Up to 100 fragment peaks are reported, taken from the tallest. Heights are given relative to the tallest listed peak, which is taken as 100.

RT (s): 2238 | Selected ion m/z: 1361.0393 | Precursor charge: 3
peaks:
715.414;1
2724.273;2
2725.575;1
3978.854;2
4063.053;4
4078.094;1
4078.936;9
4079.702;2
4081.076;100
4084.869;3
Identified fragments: parent (4081.08); y(6) (715.41)
Top candidate: QQELTALYQM(+15.99)QHLQYQQFLIQQQYAQVLAQQQK
Chance of being right: 0.60

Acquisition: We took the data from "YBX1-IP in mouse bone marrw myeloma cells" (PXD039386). Organism of origin: Mus musculus. The sample: material: bone marrow myeloma cells; treatment: immunoprecipitation with anti-YBX1 antibody; extract: YBX1 immunoprecipitate, in-gel trypsin digest. The digestion used trypsin. Spectra from Q Exactive HF, fragmentation method CID.